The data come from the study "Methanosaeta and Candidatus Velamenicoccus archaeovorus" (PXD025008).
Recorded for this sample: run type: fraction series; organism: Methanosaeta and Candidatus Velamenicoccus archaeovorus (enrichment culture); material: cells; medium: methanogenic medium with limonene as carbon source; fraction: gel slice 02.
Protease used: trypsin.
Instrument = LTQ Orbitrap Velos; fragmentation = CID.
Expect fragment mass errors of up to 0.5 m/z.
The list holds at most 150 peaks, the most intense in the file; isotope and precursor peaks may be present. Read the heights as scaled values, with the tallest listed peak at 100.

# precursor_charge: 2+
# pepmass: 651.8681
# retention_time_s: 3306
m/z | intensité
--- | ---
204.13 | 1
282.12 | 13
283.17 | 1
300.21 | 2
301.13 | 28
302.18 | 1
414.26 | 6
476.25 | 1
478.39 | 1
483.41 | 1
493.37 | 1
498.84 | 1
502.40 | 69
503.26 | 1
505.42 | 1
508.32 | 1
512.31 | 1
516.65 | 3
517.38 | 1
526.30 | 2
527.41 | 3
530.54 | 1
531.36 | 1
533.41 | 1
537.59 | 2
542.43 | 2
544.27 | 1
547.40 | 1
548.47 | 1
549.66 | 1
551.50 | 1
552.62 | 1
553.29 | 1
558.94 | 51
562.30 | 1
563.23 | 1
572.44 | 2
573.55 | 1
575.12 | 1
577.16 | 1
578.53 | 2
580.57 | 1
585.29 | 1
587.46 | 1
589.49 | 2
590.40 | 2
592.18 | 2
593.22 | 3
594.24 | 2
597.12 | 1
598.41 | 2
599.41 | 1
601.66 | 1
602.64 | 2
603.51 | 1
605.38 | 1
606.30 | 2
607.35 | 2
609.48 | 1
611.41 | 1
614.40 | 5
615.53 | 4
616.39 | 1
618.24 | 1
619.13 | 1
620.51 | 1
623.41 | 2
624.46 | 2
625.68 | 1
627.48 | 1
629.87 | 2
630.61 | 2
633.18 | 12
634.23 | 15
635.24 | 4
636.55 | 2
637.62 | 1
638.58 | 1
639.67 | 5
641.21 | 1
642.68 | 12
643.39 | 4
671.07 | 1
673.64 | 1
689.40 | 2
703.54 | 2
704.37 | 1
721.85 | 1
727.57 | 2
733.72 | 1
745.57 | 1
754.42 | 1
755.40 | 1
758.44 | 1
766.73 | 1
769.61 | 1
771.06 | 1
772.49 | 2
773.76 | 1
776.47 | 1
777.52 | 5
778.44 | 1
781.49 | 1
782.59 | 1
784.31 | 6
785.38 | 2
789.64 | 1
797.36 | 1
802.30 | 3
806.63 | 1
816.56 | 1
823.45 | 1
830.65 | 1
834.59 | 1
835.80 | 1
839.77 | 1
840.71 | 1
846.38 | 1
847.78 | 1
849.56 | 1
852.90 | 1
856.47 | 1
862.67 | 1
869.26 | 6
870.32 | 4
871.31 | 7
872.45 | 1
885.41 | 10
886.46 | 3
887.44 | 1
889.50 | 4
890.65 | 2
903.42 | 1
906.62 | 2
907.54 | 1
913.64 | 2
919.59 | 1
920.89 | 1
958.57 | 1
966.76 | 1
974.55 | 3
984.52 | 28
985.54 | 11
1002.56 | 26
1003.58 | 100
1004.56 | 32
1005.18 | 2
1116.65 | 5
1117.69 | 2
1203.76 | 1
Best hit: VSLPEYSLLPGK
Certainty: firm, 99%
PTMs: none
Chemical formula: C61H99N13O18
Calculated monoisotopic mass: 1301.7231 Da
Precursor mass error: -1.1 ppm
Bond coverage: 8 of 11
Residues the ladder does not order: V1-S2, P10-K12
Annotated peaks:
b3-18	282.12
y3	301.13
y4	414.26
y9^2	502.40
y5	527.41
y10^2	558.94
y6	614.40
precursor-18^2	642.68
b6	689.40
y7	777.52
y7 M+1	778.44
y8	906.62
y8 M+1	907.54
a9	974.55
b9-18	984.52
b9	1002.56
y9	1003.58
y9 M+1	1004.56
y10	1116.65
y10 M+1	1117.69